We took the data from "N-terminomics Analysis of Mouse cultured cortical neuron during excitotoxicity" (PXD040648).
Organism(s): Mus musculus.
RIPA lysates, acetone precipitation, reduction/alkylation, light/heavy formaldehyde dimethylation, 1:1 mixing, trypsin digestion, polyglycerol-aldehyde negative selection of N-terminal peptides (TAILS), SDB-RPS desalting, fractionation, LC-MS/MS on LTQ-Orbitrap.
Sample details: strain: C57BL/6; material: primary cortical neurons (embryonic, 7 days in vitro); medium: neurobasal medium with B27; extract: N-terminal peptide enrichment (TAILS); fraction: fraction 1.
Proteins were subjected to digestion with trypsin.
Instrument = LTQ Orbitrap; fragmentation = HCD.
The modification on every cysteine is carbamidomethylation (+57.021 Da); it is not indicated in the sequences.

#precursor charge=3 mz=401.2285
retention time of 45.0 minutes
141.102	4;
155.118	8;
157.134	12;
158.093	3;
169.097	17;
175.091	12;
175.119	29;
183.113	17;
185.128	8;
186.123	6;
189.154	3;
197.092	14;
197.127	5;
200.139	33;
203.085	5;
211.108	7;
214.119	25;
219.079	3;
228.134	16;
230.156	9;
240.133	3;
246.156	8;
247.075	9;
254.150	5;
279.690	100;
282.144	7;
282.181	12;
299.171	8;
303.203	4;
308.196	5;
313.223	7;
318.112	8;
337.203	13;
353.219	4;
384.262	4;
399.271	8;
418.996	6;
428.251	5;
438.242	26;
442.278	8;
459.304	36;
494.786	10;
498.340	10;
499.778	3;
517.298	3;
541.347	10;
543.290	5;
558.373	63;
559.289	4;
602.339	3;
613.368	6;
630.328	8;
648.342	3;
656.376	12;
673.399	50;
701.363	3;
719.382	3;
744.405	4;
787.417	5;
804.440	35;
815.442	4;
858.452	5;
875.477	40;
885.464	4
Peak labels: 279.690 -> y(5) 2+, 558.373 -> y(5), 673.399 -> y(6), 875.477 -> y(8), 459.304 -> y(4), 804.440 -> y(7), 200.139 -> internal NL-CO, 175.119 -> y(1), 438.242 -> y(8) 2+, 214.119 -> b(2), 228.134 -> internal NL, 197.092 -> b(2)-NH3, 337.203 -> y(6) 2+, 175.091 -> internal AM-CO, 157.134 -> internal LA-CO, 656.376 -> y(6)-NH3, 541.347 -> y(5)-NH3, 494.786 -> y(9) 2+, 230.156 -> y(4) 2+, 247.075 -> internal MD, 185.128 -> internal LA, 442.278 -> y(4)-NH3, 318.112 -> internal AMD, 246.156 -> y(2), 299.171 -> internal NLA, 313.223 -> internal VGK(+28.03), 186.123 -> a(2), 543.290 -> y(10)-NH3 2+, 787.417 -> y(7)-NH3, 203.085 -> internal AM, 428.251 -> internal DVGK(+28.03), 858.452 -> y(8)-NH3, 384.262 -> internal VGK(+28.03)A, 158.093 -> y(1)-NH3, 219.079 -> internal MD-CO
Call: VNLAMDVGK(+28.03)AR
Conf.: 90%
PTMs: dimethylation on K9
Elemental formula: C51H92N16O15S
Precursor error: -1.0 ppm
Explained intensity: 79%
Bond coverage: 8 of 10
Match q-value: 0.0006
Protein: Pyruvate kinase PKM (Pkm, P52480)
Residues: 490-500
Organism: Mus musculus
Neutral mass: 1200.664 Da